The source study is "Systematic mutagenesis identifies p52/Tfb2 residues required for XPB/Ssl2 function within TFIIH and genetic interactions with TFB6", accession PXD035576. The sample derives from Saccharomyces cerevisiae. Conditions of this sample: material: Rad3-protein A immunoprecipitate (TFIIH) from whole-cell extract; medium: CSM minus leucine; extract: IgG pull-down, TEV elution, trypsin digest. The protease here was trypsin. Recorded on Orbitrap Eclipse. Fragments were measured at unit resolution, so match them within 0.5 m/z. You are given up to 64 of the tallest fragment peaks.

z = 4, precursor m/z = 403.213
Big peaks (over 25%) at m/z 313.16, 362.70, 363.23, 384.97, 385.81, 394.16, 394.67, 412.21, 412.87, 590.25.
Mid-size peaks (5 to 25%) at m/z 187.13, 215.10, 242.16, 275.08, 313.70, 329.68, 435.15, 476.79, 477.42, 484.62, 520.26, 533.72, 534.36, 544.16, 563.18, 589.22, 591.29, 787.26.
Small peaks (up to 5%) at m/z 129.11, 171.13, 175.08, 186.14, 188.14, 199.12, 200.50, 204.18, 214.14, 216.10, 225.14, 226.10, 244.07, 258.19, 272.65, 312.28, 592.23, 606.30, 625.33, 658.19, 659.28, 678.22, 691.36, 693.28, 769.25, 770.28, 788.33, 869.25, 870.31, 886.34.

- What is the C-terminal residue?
  Arginine, R.

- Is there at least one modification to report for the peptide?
  None.

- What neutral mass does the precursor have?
  Mass (neutral) 1608.823 Da, computed as (m/z − 1.00728) × 4.

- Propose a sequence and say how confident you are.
  #1 KDNEGNEVVPKPQR, probability 99%

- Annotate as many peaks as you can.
  272.65 b5++, 313.16 y5++, 329.68 b6++, 362.70 y6++, 394.16 b7++, 412.21 y7++, 435.15 b8-NH3++ or b8-H2O++, 476.79 y8++, 544.16 b5+, 625.33 y5+, 658.19 b6+, 659.28 b6+ M+1, 787.26 b7+, 788.33 b7+ M+1, 886.34 b8+

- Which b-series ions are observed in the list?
  b5, b6, b7 and b8.

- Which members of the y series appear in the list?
  y5, y6, y7 and y8.

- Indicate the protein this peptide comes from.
  General transcription and DNA repair factor IIH subunit TFB1 (TFB1, P32776), residues 73 to 86.